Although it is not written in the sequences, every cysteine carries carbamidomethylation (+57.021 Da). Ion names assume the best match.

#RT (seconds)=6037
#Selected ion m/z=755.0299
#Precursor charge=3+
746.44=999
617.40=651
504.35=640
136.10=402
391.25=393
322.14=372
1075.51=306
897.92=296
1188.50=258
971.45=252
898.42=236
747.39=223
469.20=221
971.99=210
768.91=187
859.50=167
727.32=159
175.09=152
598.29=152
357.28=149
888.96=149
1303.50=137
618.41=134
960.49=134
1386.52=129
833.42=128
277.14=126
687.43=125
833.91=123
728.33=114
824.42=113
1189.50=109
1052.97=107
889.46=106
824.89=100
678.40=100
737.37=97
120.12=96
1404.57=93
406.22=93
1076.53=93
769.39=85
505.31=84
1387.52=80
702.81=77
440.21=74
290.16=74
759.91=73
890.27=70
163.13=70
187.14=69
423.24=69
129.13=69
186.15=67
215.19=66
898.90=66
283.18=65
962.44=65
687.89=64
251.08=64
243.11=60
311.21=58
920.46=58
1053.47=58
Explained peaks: 175.09 y1+ +R, 290.16 y2+ +D, 391.25 y3+ +T, 504.35 y4+ +I, 617.40 y5+ +I, 746.44 y6+ +E, 859.50 y7+ +I, 960.49 y8+ +T, 687.43 y12++, 768.91 y13++ +Y, 833.42 y14++ +E, 897.92 y15++ +E, 971.45 y16++ +F, 1052.97 y17++ +Y, 322.14 b2+ +(+43.01)-DY, 469.20 b3+ +F, 598.29 b4+ +E, 727.32 b5+ +E, 1188.50 b9+, 1303.50 b10+ +D, 1404.57 b11+ +T, 702.81 b11++, 678.40 y12-H2O++, 888.96 y15-H2O++, 962.44 y16-H2O++, 1075.51 b8+ or y9+, 120.12 imm(F), 136.10 imm(Y), 505.31 y4+ 13C, 618.41 y5+ 13C, 747.39 y6+ 13C, 1189.50 b9+ 13C
Peptide: (+43.01)-DYFEEYGKIDTIEIITDR
Confidence: strong, 85%
Theoretical neutral mass: 2262.0692 Da
Mass error: -0.6 ppm
Cleavages seen: 15 of 17
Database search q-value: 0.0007
Source protein: Heterogeneous nuclear ribonucleoproteins A2/B1 (HNRNPA2B1, P22626)
Position in protein: 130-147
Species: Homo sapiens
Order taken from the database: G7-I9

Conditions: The sample was sourced from Homo sapiens. The enzyme used for digestion was trypsin. Data were collected with HCD fragmentation on Orbitrap Fusion Lumos. Fragment masses are of low resolution, good to about 0.5 m/z.